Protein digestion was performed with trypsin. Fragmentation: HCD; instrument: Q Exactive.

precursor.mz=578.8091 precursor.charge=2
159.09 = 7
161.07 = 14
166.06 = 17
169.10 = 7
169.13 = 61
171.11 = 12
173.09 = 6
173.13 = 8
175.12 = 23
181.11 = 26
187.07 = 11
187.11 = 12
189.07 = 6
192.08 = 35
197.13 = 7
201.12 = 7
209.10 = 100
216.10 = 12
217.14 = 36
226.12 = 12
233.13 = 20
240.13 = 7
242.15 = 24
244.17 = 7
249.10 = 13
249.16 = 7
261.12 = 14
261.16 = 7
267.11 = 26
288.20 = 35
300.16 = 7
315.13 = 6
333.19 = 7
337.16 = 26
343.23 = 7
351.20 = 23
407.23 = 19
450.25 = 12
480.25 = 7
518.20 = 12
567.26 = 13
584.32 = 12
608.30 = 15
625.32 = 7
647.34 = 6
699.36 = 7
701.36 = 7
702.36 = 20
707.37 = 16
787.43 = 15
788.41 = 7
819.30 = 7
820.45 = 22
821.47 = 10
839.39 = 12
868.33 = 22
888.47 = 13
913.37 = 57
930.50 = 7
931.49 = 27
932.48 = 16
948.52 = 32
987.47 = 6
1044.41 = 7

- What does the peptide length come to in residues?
  A total of 10 residues.

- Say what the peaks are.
  351.20 y3, 480.25 y4, 608.30 y5, 707.37 y6, 820.45 y7, 948.52 y8, 209.10 b2, 337.16 b3, 450.25 b4, 333.19 y3-H2O, 930.50 y8-H2O, 931.49 y8-NH3, 788.41 b7-H2O, 181.11 a2, 315.13 internal-QEG

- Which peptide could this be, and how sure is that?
  AHQLVQEGFK
Chance of being right: 0.99